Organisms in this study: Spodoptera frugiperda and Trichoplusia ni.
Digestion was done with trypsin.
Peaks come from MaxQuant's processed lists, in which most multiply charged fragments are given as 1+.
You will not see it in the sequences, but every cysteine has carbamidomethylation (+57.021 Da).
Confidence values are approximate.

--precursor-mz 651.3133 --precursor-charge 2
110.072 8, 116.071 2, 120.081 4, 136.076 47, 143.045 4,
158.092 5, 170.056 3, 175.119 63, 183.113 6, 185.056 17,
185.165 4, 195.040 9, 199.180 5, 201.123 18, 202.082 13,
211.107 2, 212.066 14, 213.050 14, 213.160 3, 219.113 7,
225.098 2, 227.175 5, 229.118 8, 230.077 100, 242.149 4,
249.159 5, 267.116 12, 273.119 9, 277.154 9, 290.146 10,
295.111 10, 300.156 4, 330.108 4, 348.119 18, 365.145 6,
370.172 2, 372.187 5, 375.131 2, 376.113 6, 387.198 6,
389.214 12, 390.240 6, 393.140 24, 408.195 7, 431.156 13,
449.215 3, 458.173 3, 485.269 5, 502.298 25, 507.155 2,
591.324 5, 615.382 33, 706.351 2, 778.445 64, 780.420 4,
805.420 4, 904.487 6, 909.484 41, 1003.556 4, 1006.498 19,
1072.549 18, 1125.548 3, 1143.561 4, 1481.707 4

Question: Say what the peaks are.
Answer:
175.12  y1
290.15  y2
389.21  y3
502.30  y4
615.38  y5
778.45  y6
909.48  y7
1072.55  y8
230.08  b2
393.14  b3
158.09  y1-NH3
273.12  y2-NH3
372.19  y3-NH3
485.27  y4-NH3
212.07  b2-H2O
213.05  b2-NH3
375.13  b3-H2O
376.11  b3-NH3
507.16  b4-NH3
202.08  a2
365.15  a3
185.17  int LV-CO
199.18  int LL-CO
213.16  int LV
227.18  int LL
249.16  int YL-CO
267.12  int YM-CO
277.15  int YL
295.11  int YM
390.24  int YLL
408.20  int MYL
458.17  int YMY
136.08  immonium Y

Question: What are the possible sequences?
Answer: DNYMYLLVDR
Conf.: 99%

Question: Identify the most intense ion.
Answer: The signal at m/z 230.077 is annotated b2: the first 2 residues (DN), charge 1+.

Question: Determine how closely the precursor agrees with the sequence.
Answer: Expected m/z 651.3134; deviation -0.1 ppm.